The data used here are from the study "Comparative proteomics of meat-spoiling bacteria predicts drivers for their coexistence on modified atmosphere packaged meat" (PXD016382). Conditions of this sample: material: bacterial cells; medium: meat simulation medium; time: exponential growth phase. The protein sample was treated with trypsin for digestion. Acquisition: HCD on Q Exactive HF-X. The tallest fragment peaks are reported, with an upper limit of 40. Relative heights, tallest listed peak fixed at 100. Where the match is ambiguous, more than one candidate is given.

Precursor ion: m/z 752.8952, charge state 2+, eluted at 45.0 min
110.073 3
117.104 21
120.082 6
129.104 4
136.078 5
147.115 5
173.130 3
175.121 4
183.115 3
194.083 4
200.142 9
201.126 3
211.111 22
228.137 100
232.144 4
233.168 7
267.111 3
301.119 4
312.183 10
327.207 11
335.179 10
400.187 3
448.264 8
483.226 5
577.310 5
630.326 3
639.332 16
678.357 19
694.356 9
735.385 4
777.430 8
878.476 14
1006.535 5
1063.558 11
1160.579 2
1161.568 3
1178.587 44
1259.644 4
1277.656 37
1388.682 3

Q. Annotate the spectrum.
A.
mz,ion
147.115,y1+
335.179,y3+
448.264,y4+
577.310,y5+
678.357,y6+
777.430,y7+
878.476,y8+
1006.535,y9+
1063.558,y10+
1178.587,y11+
1277.656,y12+
639.332,y12++
228.137,b2+
327.207,b3+
129.104,y1-H2O+
1160.579,y11-H2O+
1161.568,y11-NH3+
1259.644,y12-H2O+
630.326,y12-H2O++
1388.682,y13-NH3+
694.356,y13-H2O++
211.111,b2-NH3+
200.142,a2+
173.130,int TV-CO
183.115,int TV-H2O
201.126,int TV
301.119,int N(deam)GQ
400.187,int QVN(deam)G

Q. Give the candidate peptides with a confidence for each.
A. VQVN(deam)GQTVTELGMK
Confidence: 99%